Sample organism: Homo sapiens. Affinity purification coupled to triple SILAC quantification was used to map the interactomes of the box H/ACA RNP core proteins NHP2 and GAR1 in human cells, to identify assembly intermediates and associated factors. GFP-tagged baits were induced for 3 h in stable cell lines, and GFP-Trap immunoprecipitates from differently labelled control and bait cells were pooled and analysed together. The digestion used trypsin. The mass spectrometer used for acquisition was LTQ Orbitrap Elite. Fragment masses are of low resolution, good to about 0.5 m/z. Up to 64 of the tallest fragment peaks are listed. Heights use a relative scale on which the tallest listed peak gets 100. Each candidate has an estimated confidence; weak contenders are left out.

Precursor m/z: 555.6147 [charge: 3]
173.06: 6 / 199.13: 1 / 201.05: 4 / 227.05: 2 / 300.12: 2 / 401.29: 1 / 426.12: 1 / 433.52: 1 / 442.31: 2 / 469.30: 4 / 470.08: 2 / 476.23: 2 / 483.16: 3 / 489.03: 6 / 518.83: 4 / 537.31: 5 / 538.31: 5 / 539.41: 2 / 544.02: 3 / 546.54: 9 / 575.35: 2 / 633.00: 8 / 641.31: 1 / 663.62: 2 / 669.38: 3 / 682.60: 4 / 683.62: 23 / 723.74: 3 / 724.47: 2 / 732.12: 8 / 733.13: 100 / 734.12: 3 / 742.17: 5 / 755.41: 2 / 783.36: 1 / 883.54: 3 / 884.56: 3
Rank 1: SIVTDLVSQMDPHGR[Label:13C(6)15N(4)]
How sure: 99%
PTMs: a heavy SILAC label on R15; Elemental formula: C63[13C]6H115N17[15N]4O24S; Precursor mass error: -0.3 ppm; Intensity explained: 69%; Backbone bonds with an ion: 5 of 14; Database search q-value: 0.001; Source protein: Dynamin-like GTPase OPA1, mitochondrial (OPA1, O60313); Location: 446-460; Taxon: Homo sapiens; Precursor neutral mass: 1663.822 Da; Order not shown by the fragments: S1-I2, D5-L6, S8-R15
Peak labels: 173.06 (a2) | 201.05 (b2) | 469.30 (y8^2) | 489.03 (y13^3) | 518.83 (y9^2) | 633.00 (y11^2) | 683.62 (y12^2) | 732.12 (b14-H2O^2) | 733.13 (y13^2)